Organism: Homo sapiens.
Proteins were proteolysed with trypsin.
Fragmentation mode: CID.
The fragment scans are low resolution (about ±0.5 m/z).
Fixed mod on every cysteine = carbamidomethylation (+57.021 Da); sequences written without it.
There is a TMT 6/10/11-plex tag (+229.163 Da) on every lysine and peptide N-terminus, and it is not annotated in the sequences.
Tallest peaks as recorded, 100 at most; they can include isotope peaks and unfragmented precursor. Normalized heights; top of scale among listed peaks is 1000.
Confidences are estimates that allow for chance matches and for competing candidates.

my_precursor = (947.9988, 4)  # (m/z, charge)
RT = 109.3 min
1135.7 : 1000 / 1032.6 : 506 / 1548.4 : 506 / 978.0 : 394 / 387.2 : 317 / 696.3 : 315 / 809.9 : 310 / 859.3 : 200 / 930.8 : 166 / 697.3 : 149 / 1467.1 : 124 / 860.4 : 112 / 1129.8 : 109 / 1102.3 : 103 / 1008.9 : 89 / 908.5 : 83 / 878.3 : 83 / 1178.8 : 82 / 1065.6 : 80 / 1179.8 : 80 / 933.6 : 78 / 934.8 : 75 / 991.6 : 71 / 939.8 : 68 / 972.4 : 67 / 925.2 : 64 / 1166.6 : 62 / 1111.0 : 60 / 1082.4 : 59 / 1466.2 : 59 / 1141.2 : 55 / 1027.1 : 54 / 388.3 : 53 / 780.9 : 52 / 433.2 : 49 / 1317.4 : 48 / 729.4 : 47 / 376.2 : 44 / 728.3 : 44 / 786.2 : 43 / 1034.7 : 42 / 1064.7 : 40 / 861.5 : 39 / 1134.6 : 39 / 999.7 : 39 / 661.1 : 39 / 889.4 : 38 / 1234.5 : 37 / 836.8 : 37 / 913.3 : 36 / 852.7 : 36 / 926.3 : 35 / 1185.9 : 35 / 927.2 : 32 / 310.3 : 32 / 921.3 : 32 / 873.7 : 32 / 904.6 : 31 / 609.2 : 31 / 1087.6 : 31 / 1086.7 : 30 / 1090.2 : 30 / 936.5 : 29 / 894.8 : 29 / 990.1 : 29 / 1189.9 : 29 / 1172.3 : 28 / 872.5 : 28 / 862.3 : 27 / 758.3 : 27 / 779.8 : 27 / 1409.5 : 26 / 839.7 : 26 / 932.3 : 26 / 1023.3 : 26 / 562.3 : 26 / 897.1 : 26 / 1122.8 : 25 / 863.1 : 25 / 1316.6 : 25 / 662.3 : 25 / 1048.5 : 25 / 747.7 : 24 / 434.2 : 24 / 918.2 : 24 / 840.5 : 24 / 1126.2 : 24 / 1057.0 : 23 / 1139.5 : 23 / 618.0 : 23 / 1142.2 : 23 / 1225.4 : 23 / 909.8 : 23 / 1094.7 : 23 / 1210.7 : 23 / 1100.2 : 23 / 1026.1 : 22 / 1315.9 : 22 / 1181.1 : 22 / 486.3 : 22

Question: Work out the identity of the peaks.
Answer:
387.2: y_3 +PDR
486.3: y_4 +V
696.3: y_6 +PL
859.3: y_7 +Y
972.4: y_8 +L
1135.7: b_8
1234.5: b_9 +V
809.9: b_12^2+ +LNR
1008.9: b_16^2+
1178.8: b_19^2+ +LQV
388.3: y_3 isotope
697.3: y_6 isotope
860.4: y_7 isotope

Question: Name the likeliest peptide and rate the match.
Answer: {"FLDNSLDTVLNRPPGFLQVCDWLYPLVPDR": "very high, 98%"}

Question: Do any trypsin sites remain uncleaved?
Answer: Zero missed sites.

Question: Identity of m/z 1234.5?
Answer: m/z 1234.5 is assigned as b_9, that is, the first 9 residues (FLDNSLDTV), charge 1+.

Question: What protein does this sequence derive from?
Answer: Spartin (SPART, Q8N0X7), residues 253 to 282.